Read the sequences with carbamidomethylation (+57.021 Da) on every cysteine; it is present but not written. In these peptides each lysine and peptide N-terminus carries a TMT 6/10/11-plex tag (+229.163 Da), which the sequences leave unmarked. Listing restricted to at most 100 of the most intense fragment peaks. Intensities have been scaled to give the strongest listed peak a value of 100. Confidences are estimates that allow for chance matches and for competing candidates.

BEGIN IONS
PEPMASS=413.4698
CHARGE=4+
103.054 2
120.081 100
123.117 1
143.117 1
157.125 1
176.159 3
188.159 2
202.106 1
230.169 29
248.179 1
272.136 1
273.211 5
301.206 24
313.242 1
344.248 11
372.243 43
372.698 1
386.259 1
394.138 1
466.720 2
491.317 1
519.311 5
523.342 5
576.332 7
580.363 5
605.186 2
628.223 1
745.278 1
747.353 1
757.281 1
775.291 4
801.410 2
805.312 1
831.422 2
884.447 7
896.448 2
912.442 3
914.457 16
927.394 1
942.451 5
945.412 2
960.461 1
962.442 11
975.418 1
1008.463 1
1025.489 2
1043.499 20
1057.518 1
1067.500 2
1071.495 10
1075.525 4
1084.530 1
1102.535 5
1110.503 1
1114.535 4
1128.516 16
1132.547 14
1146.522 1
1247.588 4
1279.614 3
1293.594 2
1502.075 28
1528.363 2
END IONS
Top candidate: AAFGLSQEGFK and a calcium ion in place of two protons (+37.947 Da), position not fixed by the fragments 90%
Species: Nematostella vectensis
Annotation:
523.342  y2
580.363  y3
747.353  y4
962.442  y6
1075.525  y7
1132.547  y8
1279.614  y9
301.206  b1
372.243  b2
519.311  b3
576.332  b4
1071.495  b8
1128.516  b9
945.412  y6-NH3
1057.518  y7-H2O
1114.535  y8-H2O
1110.503  b9-H2O
273.211  a1
344.248  a2
491.317  a3
1043.499  a8
120.081  imm F
230.169  cleaved tag

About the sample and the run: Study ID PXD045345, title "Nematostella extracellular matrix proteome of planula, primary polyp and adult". Sample from Nematostella vectensis. Sample details: material: decellularized mesoglea (extracellular matrix). Protease used: trypsin. Spectra from Q Exactive.